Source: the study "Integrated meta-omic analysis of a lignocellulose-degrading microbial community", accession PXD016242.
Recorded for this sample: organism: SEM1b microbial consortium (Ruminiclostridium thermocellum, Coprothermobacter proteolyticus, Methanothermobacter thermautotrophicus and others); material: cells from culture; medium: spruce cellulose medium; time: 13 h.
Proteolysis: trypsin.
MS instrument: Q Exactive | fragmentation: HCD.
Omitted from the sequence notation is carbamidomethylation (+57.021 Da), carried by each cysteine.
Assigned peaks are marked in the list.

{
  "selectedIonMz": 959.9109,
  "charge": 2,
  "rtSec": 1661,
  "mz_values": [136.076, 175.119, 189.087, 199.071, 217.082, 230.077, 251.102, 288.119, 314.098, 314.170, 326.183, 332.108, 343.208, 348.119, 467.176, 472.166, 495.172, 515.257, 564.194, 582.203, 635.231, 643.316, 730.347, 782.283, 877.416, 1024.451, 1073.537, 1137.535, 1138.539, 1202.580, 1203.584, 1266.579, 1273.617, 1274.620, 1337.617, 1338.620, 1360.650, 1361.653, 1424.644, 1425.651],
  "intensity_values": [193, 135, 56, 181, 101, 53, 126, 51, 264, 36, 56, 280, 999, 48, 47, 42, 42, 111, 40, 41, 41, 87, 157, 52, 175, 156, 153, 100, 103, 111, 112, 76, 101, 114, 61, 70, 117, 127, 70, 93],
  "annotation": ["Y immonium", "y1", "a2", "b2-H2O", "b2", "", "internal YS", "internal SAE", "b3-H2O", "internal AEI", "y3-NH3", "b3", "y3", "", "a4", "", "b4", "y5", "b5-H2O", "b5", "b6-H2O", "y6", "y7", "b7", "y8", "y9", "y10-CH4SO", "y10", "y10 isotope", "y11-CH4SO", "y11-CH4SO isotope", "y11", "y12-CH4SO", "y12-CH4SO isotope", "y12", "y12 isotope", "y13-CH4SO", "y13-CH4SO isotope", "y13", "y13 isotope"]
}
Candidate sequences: {"DTDYSAEIM[+15.9949]FSQGDPAR": "99%"}
Elemental formula: C80H119N21O32S
Theoretical neutral mass: 1917.8051 Da
Intensity explained: 97%
From protein: Periplasmic sugar-binding protein (rbsB, B5Y8T2)
Position in protein: 60-76
Protein's organism: Coprothermobacter proteolyticus
Residues the ladder does not order: D1-T2, G13-D14, P15-A16